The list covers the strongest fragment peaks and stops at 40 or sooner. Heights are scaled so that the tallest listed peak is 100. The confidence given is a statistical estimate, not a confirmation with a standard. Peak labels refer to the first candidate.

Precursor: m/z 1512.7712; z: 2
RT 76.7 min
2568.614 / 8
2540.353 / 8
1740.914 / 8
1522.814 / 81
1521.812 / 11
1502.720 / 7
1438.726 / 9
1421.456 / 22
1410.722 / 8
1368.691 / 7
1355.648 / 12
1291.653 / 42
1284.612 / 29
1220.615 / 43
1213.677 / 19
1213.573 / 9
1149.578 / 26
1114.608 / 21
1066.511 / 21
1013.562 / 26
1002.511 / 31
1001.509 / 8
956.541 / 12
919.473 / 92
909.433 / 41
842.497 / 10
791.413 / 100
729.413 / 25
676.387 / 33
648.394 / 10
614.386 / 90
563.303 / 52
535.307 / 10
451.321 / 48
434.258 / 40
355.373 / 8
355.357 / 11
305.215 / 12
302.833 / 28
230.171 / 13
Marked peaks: 451.321 [y1], 614.386 [y2], 729.413 [y3], 842.497 [y4], 956.541 [y5], 1013.562 [y6], 1114.608 [y7], 1213.677 [y8], 1522.814 [y11], 1740.914 [y13], 434.258 [b1], 563.303 [b2], 676.387 [b3], 791.413 [b4], 919.473 [b5], 1066.511 [b6], 1213.573 [b7], 1284.612 [b8], 1355.648 [b9], 1502.720 [b10], 1002.511 [b6-CH4SO], 1149.578 [b7-CH4SO], 1220.615 [b8-CH4SO], 1291.653 [b9-CH4SO], 1438.726 [b10-CH4SO], 535.307 [a2], 648.394 [a3], 305.215 [intact tag]
Best match: [TMTpro]-EEIDQM[Oxidation]FAAFPPDVTGNLDYK[TMTpro] (99%)
Chemical formula: C124[13C]14H208N26[15N]4O43S | Calculated monoisotopic mass: 3023.5083 Da | Share of listed intensity explained: 84% | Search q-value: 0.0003 | From protein: Myosin regulatory light chain 2, ventricular/cardiac muscle isoform (Myl2, P51667) | Protein positions: 133-153 | Taxon: Mus musculus | Precursor neutral mass: 3023.528 Da | Stretches of unproven order: P11-D13

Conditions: Organism(s): Mus musculus. Recorded for this sample: material: heart tissue; fraction: 31. Proteins were cut into peptides with trypsin. Acquisition details: instrument Q Exactive HF, fragmentation HCD.